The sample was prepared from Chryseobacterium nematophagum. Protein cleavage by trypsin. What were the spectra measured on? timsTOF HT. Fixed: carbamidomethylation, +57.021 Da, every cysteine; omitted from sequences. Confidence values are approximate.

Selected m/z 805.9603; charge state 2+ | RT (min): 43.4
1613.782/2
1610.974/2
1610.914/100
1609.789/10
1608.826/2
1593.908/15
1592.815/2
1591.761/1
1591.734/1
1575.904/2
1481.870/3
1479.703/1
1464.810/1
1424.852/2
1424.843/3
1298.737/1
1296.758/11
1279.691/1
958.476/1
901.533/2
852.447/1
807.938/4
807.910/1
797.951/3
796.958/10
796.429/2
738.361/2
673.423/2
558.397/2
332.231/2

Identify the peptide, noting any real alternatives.
#1 EGKPANIIDN[Deamidated]ILKGK (firm)

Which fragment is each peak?
332.23 y3
558.40 y5
673.42 y6
796.96 p-H2O++
901.53 y8
1279.69 b12
1296.76 y12
1424.84 y13
1464.81 b14
1481.87 y14
1610.91 p

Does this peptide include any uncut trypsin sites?
n = 1; after K13.